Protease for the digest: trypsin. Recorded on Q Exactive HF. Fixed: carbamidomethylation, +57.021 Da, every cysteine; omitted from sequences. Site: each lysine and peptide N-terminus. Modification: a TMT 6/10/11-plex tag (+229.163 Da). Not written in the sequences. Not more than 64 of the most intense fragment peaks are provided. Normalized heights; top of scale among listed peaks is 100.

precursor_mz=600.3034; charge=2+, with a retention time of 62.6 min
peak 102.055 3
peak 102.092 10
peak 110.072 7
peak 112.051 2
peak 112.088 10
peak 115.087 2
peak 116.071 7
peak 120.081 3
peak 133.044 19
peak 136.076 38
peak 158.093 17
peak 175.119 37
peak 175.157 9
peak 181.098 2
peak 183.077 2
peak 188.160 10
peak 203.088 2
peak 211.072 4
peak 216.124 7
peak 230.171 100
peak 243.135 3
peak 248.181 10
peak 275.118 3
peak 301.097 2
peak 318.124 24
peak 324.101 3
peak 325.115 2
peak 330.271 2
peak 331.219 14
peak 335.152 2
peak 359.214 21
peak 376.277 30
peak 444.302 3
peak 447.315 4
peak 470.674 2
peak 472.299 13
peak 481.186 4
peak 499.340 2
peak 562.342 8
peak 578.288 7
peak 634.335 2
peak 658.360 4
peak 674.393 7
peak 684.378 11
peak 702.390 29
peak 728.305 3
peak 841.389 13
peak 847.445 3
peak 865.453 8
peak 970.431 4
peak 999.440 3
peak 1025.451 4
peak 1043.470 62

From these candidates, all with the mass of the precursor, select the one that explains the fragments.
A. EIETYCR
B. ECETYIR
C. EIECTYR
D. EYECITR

EIETYCR, listed as A.

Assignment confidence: 95%
Peak labels:
- imm. E, 102.06
- imm. R-17, 112.09
- imm. C(cam), 133.04
- imm. Y, 136.08
- y1-17, 158.09
- y1, 175.12
- whole tag, 230.17
- y2-17, 318.12
- a1, 331.22
- y2, 335.15
- b1, 359.21
- a2, 444.30
- b2, 472.30
- y3-17, 481.19
- a4, 674.39
- b4-18, 684.38
- b4, 702.39
- y5, 728.31
- y6, 841.39
- b5-18, 847.45
- b5, 865.45